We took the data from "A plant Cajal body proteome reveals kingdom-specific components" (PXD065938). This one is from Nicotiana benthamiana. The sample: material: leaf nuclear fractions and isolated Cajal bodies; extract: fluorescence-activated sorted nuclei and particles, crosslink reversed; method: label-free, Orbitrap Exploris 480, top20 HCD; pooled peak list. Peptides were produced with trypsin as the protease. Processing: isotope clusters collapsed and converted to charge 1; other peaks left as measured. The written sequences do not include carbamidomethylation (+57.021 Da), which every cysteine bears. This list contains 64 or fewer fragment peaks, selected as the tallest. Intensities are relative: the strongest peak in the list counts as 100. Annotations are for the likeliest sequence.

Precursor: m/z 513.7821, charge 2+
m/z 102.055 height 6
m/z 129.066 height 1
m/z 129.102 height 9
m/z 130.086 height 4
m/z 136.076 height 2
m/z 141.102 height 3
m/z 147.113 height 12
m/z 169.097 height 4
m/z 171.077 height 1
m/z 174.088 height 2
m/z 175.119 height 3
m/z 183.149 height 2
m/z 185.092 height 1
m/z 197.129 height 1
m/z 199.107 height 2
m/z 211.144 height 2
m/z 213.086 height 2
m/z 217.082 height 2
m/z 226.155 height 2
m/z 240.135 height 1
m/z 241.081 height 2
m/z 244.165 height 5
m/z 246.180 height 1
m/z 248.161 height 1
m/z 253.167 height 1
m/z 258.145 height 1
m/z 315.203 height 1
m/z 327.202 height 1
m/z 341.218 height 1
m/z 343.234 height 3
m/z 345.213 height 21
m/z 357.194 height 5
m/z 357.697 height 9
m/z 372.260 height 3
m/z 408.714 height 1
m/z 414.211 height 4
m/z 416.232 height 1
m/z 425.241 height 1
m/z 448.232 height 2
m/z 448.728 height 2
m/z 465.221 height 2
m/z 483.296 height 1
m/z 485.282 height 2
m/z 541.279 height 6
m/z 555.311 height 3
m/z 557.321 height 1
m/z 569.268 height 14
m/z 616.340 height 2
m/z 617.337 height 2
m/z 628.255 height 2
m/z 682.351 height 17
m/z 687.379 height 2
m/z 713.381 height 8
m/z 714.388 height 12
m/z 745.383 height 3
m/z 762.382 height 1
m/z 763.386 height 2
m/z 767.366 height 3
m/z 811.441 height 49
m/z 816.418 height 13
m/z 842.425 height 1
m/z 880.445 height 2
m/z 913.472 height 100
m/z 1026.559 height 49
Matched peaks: y1 = 147.113, y2 = 248.161, y3 = 345.213, y5 = 616.340, y6 = 745.383, y7 = 816.418, y7(2+) = 408.714, y8 = 913.472, b2 = 211.144, b6 = 682.351, b8 = 880.445, y1-H2O = 129.102, y1-NH3 = 130.086, y3-H2O = 327.202, y8-H2O(2+) = 448.232, y8-NH3(2+) = 448.728, b7-NH3 = 762.382, a2 = 183.149, prec = 1026.559, internal PA-CO = 141.102, internal PA = 169.097, internal DP-CO = 185.092, internal PT = 199.107, internal DP = 213.086, internal PAERD = 569.268, imm(E) = 102.055
Possible sequences: {"IPAERDPTK": 0.99}
Modified residues: none; Calculated mass: 1025.5506 Da; Precursor error: -0.9 ppm; Explained intensity: 65%; Cleavages seen: 7 of 8; Measured neutral mass: 1025.550 Da